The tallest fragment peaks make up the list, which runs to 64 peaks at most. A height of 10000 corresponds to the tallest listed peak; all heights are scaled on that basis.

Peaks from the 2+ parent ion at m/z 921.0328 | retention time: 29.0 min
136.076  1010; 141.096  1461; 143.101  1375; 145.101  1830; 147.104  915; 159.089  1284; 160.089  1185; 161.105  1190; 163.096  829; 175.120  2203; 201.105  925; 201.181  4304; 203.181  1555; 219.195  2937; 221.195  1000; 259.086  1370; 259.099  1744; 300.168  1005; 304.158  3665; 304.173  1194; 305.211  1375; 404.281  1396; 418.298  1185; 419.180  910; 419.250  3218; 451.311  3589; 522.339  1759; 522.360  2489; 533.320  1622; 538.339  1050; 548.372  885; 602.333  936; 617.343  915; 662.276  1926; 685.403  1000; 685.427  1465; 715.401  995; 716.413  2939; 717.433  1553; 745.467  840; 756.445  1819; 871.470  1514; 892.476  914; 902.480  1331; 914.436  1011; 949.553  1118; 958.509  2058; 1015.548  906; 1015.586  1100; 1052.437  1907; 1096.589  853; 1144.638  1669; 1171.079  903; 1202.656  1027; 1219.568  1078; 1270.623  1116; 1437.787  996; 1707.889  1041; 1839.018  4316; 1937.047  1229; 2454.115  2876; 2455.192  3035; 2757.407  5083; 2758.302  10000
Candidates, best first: {"[+304.2054]-VVEIFGPEASGK[+304.2054]": "very likely"}
Modifications: an iTRAQ 8-plex tag on the N-terminus and an iTRAQ 8-plex tag on K12
Elemental formula: C70[13C]14H137N19[15N]2O24
Calculated mass: 1840.0556 Da
Error: -2.5 ppm
Matched intensity: 9%
Bond coverage: 4 of 11
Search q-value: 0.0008
Observed mass: 1840.051 Da
Peak assignments:
tag ion	305.211
b1+	404.281
y1+	451.311
b4+	745.467
b6+	949.553
y8+	1096.589
y11+	1437.787

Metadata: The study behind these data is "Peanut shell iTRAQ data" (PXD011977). The biological material was derived from Arachis hypogaea. The sample: run type: fraction series; material: shell; extract: high-pH reversed-phase peptide fraction; itraq channels: mixed treatment conditions. Proteolytic enzyme: trypsin. The measurements were made on TripleTOF 5600.